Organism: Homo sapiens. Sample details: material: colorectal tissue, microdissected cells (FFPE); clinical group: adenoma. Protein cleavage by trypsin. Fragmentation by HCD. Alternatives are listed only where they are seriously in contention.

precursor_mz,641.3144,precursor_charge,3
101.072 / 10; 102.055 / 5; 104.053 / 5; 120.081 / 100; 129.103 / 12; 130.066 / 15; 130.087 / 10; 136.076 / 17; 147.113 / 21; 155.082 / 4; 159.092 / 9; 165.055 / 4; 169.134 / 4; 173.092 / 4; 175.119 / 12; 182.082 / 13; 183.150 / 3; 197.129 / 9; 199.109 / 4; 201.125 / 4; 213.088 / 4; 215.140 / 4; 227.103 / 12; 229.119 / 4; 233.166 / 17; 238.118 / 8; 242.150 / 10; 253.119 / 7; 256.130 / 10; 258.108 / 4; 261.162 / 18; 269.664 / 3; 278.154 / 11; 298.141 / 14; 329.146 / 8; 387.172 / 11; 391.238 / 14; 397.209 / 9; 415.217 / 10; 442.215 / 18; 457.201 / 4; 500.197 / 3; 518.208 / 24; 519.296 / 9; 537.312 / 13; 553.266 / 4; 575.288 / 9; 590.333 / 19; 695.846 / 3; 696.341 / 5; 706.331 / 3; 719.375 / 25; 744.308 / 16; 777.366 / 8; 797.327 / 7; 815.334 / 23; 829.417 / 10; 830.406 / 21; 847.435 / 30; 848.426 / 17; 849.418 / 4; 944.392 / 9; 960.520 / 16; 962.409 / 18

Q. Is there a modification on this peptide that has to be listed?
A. No modifications to list.

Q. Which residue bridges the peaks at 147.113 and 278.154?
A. Delta = 131.041; match: methionine (M) (residue mass 131.040).

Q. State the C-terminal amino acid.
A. K = lysine.

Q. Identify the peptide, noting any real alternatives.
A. PGTMMPEAFLQEAQIMK
Assignment confidence: 99%

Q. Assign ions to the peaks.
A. imm Q = 101.072, imm E = 102.055, imm M = 104.053, imm F = 120.081, y1-H2O = 129.103, y1-NH3 = 130.087, y1 = 147.113, b2 = 155.082, int(PE-CO) = 199.109, int(PE) = 227.103, int(FL-CO) = 233.166, b3-H2O = 238.118, int(LQ) = 242.150, b3 = 256.130, int(QE) = 258.108, int(FL) = 261.162, y2 = 278.154, int(PEA) = 298.141, int(QEA) = 329.146, b4 = 387.172, y3 = 391.238, y7-H2O++ = 415.217, int(QEAQ) = 457.201, b5-H2O = 500.197, b5 = 518.208, y4 = 519.296, y5 = 590.333, y6 = 719.375, b7 = 744.308, b8-H2O = 797.327, b8 = 815.334, y7-H2O = 829.417, y7-NH3 = 830.406, y7 = 847.435, b9-H2O = 944.392, y8 = 960.520, b9 = 962.409

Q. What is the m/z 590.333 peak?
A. m/z: 590.333 | Ion: y5 | Description: the last 5 residues (AQIMK), charge 1+

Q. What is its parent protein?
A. Tyrosine-protein kinase Yes (YES1, P07947), residues 309 to 325.

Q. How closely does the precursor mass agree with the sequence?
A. That is an error of +3.4 ppm, since the calculated m/z is 641.3122.

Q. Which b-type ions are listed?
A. b2, b3, b4, b5, b7, b8 and b9.